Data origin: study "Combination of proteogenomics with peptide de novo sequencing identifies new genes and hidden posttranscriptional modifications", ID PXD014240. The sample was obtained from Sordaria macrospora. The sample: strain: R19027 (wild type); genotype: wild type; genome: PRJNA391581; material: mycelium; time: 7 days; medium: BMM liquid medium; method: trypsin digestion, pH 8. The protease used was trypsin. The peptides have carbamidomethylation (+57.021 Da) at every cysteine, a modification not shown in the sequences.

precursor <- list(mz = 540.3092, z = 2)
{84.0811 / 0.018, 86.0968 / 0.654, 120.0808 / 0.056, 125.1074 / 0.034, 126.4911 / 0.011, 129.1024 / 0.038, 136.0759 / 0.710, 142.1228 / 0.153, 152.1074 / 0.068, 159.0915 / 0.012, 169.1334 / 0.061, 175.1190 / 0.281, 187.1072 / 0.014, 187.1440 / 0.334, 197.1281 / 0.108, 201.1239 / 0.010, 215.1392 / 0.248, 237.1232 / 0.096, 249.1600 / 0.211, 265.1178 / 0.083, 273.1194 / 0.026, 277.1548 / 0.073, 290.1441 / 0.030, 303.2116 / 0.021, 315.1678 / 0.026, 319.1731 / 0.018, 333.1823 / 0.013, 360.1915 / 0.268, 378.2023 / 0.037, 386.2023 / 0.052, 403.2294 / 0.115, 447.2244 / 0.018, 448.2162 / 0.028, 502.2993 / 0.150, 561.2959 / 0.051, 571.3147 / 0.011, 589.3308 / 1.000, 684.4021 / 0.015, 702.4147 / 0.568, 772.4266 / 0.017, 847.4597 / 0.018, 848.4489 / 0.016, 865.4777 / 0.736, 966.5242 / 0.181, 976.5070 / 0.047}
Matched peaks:
mz,ion
175.1190,y1 +R
290.1441,y2 +D
403.2294,y3 +L
502.2993,y4 +V
589.3308,y5 +S
702.4147,y6 +L
865.4777,y7 +Y
966.5242,y8 +T
215.1392,b2 +LT
378.2023,b3 +Y
273.1194,y2-NH3
386.2023,y3-NH3
571.3147,y5-H2O
684.4021,y6-H2O
847.4597,y7-H2O
848.4489,y7-NH3
197.1281,b2-H2O
360.1915,b3-H2O
187.1440,a2
187.1072,int SV
201.1239,int LS
237.1232,int TY-CO
249.1600,int YL-CO
265.1178,int TY
277.1548,int YL
86.0968,imm(L/I)
136.0759,imm(Y)
Peptide: LTYLSVLDR [high]
Calculated monoisotopic mass: 1078.6023 Da
Error: +1.5 ppm
Share of listed intensity explained: 90%
Backbone bonds with an ion: 8 of 8
From protein: Polyketide synthase protein (SMACR_07685, A0A8S8ZY07)
Position in protein: 896-904
Species: Sordaria macrospora
Residues the ladder does not order: none